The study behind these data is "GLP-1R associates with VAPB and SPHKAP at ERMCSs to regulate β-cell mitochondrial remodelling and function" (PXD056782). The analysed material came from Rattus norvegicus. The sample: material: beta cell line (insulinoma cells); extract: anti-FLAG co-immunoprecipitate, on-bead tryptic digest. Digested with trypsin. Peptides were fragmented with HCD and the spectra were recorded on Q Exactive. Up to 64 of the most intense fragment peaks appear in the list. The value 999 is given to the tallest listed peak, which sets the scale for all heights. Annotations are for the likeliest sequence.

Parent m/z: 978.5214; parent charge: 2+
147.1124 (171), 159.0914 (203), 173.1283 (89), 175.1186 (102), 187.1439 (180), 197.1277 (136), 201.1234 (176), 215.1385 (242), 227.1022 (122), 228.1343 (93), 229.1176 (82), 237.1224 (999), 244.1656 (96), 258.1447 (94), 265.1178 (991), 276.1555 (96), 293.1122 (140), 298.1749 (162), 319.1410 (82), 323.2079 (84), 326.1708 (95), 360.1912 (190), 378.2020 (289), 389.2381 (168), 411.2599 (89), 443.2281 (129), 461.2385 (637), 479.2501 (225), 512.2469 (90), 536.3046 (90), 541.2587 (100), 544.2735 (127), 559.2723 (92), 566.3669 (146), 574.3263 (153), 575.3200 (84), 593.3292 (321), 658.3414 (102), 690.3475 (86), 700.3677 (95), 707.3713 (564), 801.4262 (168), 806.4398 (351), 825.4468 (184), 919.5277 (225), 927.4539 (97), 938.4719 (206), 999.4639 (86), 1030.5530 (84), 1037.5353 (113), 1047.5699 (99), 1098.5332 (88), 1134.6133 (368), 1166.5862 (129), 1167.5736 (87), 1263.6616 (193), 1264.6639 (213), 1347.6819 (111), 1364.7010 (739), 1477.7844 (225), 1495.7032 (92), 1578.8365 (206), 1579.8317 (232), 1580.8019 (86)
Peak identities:
| m/z | ion |
|---|---|
| 147.11 | y1 +K |
| 276.16 | y2 +E |
| 389.24 | y3 +L |
| 536.30 | y4 +F |
| 593.33 | y5 +G |
| 707.37 | y6 +N |
| 806.44 | y7 +V |
| 919.53 | y8 +L |
| 1134.61 | y10 +SQ |
| 1263.66 | y11 +E |
| 1364.70 | y12 +T |
| 1477.78 | y13 +I |
| 1578.84 | y14 +T |
| 265.12 | b2 +TY |
| 378.20 | b3 +L |
| 479.25 | b4 +T |
| 258.14 | y2-H2O |
| 575.32 | y5-H2O |
| 690.35 | y6-NH3 |
| 1030.55 | y9-NH3 |
| 1347.68 | y12-NH3 |
| 360.19 | b3-H2O |
| 461.24 | b4-H2O |
| 574.33 | b5-H2O |
| 237.12 | a2 |
| 187.14 | int LT-CO |
| 197.13 | int LT-H2O |
| 215.14 | int LT |
| 319.14 | int NGF |
| 1264.66 | y11 isotope |
| 1579.83 | y14 isotope |
Putative peptide: TYLTITESQLVNGFLEK (prob. 99%)
Mods: none; Calculated mass: 1955.0252 Da; Mass error: +1.6 ppm; Intensity explained: 69%; Backbone bonds with an ion: 14 of 16; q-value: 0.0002; Order not shown by the fragments: T1-Y2, S8-Q9